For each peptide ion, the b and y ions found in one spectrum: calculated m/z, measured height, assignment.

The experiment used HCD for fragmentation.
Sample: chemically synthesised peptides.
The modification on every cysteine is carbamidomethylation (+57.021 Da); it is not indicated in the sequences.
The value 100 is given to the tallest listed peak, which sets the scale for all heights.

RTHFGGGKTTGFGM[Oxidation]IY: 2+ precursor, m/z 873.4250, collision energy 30
- 258.156 (3) = b2
- 295.165 (5) = y2
- 395.215 (8) = b3
- 442.201 (1) = y3
- 542.283 (9) = b4
- 550.783 (2) = b11++
- 599.305 (3) = b5
- 624.318 (9) = b12++
- 646.291 (1) = y5
- 652.828 (8) = b13++
- 656.326 (3) = b6
- 713.348 (3) = b7
- 726.346 (31) = b14++
- 782.888 (25) = b15++
- 804.360 (2) = y7
- 841.443 (100) = b8
- 905.407 (1) = y8
- 942.490 (4) = b9
- 1043.538 (4) = b10
- 1100.560 (4) = b11
- 1204.567 (2) = y12
- 1247.628 (5) = b12
- 1304.649 (3) = b13

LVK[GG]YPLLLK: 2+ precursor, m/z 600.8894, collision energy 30
- 147.113 (25) = y1
- 213.160 (27) = b2
- 260.197 (20) = y2
- 373.281 (10) = y3
- 414.753 (2) = b6++
- 455.298 (25) = b3
- 486.365 (4) = y4
- 494.813 (62) = y7++
- 544.347 (58) = y8++
- 583.418 (58) = y5
- 618.361 (8) = b4
- 746.481 (79) = y6
- 828.498 (10) = b6
- 941.582 (11) = b7
- 988.619 (100) = y7
- 1054.666 (3) = b8
- 1087.687 (7) = y8

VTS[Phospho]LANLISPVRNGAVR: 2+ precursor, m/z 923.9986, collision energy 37
- 175.119 (100) = y1
- 201.123 (10) = b2
- 402.246 (29) = y4
- 434.759 (10) = y8++
- 478.275 (21) = y9++
- 516.289 (19) = y5
- 534.817 (8) = y10++
- 591.359 (20) = y11++
- 648.381 (21) = y12++
- 683.899 (22) = y13++
- 740.441 (58) = y14++
- 868.511 (14) = y8
- 955.543 (21) = y9
- 1068.627 (12) = y10

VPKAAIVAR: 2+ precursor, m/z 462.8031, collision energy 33
- 175.119 (17) = y1
- 197.128 (7) = b2
- 246.156 (2) = y2
- 325.223 (3) = b3
- 345.224 (7) = y3
- 364.742 (23) = y7++
- 396.261 (4) = b4
- 413.269 (85) = y8++
- 458.309 (13) = y4
- 529.346 (32) = y5
- 600.383 (100) = y6
- 728.478 (49) = y7
- 825.531 (16) = y8

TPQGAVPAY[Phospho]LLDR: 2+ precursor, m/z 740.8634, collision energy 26
- 175.119 (5) = y1
- 199.108 (5) = b2
- 290.146 (1) = y2
- 327.166 (3) = b3
- 384.188 (5) = b4
- 403.230 (1) = y3
- 455.225 (18) = b5
- 464.220 (8) = y7++
- 516.314 (2) = y4
- 554.293 (36) = b6
- 641.813 (9) = y11++
- 690.340 (23) = y12++
- 830.381 (1) = y6
- 927.434 (100) = y7
- 965.413 (1) = b9
- 1026.502 (20) = y8
- 1097.539 (6) = y9
- 1154.561 (19) = y10
- 1306.608 (1) = b12

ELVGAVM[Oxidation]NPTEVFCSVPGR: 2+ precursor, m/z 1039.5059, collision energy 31
- 175.119 (10) = y1
- 232.140 (3) = y2
- 243.134 (19) = b2
- 329.193 (100) = y3
- 342.202 (4) = b3
- 399.224 (4) = b4
- 428.262 (8) = y4
- 470.261 (17) = b5
- 515.294 (14) = y5
- 569.329 (6) = b6
- 624.806 (4) = y11++
- 675.324 (18) = y6
- 716.365 (3) = b7
- 822.393 (28) = y7
- 830.408 (3) = b8
- 840.398 (1) = y15++
- 918.443 (2) = y17++
- 921.461 (22) = y8
- 927.460 (2) = b9
- 1050.504 (9) = y9
- 1151.551 (7) = y10
- 1157.551 (1) = b11
- 1248.604 (71) = y11
- 1362.647 (30) = y12
- 1509.682 (17) = y13
- 1608.751 (6) = y14
- 1736.809 (4) = y16

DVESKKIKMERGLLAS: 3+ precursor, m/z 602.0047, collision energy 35
- 106.050 (100) = y1
- 177.087 (47) = y2
- 215.103 (75) = b2
- 344.145 (16) = b3
- 431.177 (6) = b4
- 460.277 (2) = y5
- 464.777 (8) = b8++
- 502.781 (7) = y9++
- 530.297 (4) = b9++
- 616.378 (5) = y6
- 623.371 (11) = y11++
- 672.869 (4) = b11++
- 701.380 (8) = b12++
- 730.935 (24) = y13++
- 745.420 (14) = y7
- 757.922 (36) = b13++
- 795.456 (56) = y14++
- 814.464 (43) = b14++
- 849.982 (22) = b15++
- 876.461 (27) = y8
- 1004.556 (21) = y9
- 1117.640 (13) = y10
- 1245.735 (3) = y11

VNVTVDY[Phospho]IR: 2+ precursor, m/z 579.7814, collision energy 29
- 175.119 (5) = y1
- 214.119 (80) = b2
- 288.203 (3) = y2
- 313.187 (13) = b3
- 414.235 (6) = b4
- 473.226 (1) = y7++
- 531.233 (9) = y3
- 646.260 (34) = y4
- 745.328 (55) = y5
- 846.376 (100) = y6
- 945.444 (52) = y7
- 1059.487 (8) = y8

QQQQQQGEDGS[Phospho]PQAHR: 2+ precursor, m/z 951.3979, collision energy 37
- 175.119 (32) = y1
- 257.124 (47) = b2
- 312.178 (37) = y2
- 383.215 (31) = y3
- 385.183 (30) = b3
- 513.242 (14) = b4
- 608.326 (100) = y5

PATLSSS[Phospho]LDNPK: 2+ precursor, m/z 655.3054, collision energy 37
- 147.113 (33) = y1
- 169.097 (100) = b2
- 244.166 (77) = y2
- 270.145 (86) = b3
- 358.208 (39) = y3
- 383.229 (7) = b4
- 470.261 (7) = b5
- 473.235 (18) = y4
- 586.320 (18) = y5
- 927.382 (10) = y8

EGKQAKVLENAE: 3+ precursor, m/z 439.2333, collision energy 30
- 148.060 (100) = y1
- 219.098 (17) = y2
- 427.758 (4) = b8++
- 443.225 (3) = b4
- 492.280 (13) = b9++
- 514.262 (6) = b5
- 549.301 (17) = b10++
- 584.820 (7) = b11++
- 642.357 (5) = b6
- 741.425 (6) = b7
- 854.509 (4) = b8

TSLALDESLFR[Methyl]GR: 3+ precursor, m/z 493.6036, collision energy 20
- 189.087 (16) = b2
- 302.171 (5) = b3
- 373.208 (5) = b4
- 375.224 (2) = y6++
- 439.746 (5) = y7++
- 497.259 (15) = y8++
- 553.801 (42) = y9++
- 589.320 (77) = y10++
- 645.862 (100) = y11++
- 689.378 (21) = y12++